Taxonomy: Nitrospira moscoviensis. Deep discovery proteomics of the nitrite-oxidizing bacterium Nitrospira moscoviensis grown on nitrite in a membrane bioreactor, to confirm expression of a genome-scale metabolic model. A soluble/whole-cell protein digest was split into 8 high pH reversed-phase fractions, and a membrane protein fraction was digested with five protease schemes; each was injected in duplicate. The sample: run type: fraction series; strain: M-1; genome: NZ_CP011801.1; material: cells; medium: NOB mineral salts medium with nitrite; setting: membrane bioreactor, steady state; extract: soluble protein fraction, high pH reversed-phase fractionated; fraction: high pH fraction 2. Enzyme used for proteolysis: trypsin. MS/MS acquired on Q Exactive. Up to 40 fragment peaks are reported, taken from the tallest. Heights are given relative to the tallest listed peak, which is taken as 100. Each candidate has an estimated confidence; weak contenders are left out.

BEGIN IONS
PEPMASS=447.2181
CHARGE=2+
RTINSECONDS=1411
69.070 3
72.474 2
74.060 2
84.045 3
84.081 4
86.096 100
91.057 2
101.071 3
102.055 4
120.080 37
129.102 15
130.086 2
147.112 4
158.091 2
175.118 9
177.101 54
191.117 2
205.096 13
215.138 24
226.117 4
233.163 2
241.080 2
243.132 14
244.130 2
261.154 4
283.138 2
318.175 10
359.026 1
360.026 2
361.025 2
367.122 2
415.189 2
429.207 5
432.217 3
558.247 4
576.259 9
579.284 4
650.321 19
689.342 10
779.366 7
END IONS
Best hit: GFLEEGNK
Match confidence: 0.99
Not ruled out: none
Modified residues: none
Chemical formula: C39H60N10O14
Calculated mass: 892.4290 Da
Intensity explained: 79%
Cleavages seen: 4 of 7
Protein's organism: Nitrospira moscoviensis
Residues the ladder does not order: G1-F2, L3-E5
Peak assignments: 147.112 y_1 +K, 261.154 y_2 +N, 689.342 y_6, 205.096 b_2 +GF, 576.259 b_5 +LEE, 129.102 y_1-H2O, 130.086 y_1-NH3, 244.130 y_2-NH3, 429.207 b_4-H2O, 558.247 b_5-H2O, 177.101 a_2, 215.138 LE-CO internal, 243.132 LE internal, 84.045 Imm-E-H2O, 84.081 Imm-K-NH3, 86.096 Imm-L/I, 102.055 Imm-E, 120.080 Imm-F